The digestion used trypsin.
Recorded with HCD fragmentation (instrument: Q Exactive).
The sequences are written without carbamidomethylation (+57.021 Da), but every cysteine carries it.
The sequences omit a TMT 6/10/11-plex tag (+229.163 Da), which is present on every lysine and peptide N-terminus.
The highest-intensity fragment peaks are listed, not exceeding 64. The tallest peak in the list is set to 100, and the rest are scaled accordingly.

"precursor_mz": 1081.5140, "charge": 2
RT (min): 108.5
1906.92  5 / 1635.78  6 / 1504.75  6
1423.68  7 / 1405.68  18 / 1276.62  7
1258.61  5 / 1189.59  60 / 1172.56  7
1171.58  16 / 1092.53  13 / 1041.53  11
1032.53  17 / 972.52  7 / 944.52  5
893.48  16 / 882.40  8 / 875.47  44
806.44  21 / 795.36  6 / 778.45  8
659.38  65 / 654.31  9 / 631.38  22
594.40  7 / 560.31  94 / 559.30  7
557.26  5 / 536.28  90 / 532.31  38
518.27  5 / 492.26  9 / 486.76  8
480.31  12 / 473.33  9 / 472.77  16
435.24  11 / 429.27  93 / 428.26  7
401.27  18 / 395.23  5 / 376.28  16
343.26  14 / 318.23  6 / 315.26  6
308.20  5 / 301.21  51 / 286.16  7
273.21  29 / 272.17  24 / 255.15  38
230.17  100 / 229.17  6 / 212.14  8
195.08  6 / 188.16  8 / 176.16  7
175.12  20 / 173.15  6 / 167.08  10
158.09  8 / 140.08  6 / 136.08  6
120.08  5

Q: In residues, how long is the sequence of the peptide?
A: 17 residues long.

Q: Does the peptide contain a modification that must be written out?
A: Yes, specifically phosphorylation on S6.

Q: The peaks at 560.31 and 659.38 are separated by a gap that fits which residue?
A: A residue mass of 99.07, that of valine (V), matches the observed gap of 99.07.

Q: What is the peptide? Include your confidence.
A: AQMVFS(+79.97)PPLSGSDTYPR (prob. 0.99)

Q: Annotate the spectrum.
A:
230.17  cleaved tag
560.31  b3
429.27  b2
536.28  y4
659.38  b4
1189.59  y11
301.21  b1
875.47  b6-H3PO4
532.31  a3
255.15  y2-NH3
273.21  a1
272.17  y2
631.38  a4
806.44  b5
175.12  y1
401.27  a2
1405.68  y13-H3PO4
1032.53  precursor-H3PO4^2+
1171.58  y11-H2O
1092.53  y10
435.24  y3
158.09  y1-NH3
882.40  y8
778.45  a5
1172.56  y11-NH3
972.52  b7-H3PO4
795.36  y7
136.08  Y immonium
1504.75  y14-H3PO4
1635.78  y15-H3PO4
557.26  internal-PLSGSD
1258.61  y12-H3PO4
518.27  y4-H2O
308.20  internal-PPL
395.23  internal-PPLS
120.08  F immonium

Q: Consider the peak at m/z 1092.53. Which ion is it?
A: The peak at m/z 1092.53 belongs to y10, i.e. the last 10 residues (PLSGSDTYPR), charge 1+.